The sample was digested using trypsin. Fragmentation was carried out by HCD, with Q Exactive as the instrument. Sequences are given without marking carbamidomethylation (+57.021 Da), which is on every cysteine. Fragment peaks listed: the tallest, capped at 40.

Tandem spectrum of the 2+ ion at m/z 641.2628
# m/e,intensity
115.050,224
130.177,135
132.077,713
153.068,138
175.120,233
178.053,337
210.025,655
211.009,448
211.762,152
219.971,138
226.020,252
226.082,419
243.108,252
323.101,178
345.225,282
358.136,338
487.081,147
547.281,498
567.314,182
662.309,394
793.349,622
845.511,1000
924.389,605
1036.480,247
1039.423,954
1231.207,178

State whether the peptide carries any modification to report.
No, none.

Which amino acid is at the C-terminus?
It is arginine (R).

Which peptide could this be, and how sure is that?
NQDMMDSDVAR (very strong, 99%)

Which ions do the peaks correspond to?
y1 (175.120), y3 (345.225), y5 (547.281), y6 (662.309), y7 (793.349), y8 (924.389), y9 (1039.423), b2 (243.108), b3 (358.136), b2-NH3 (226.082)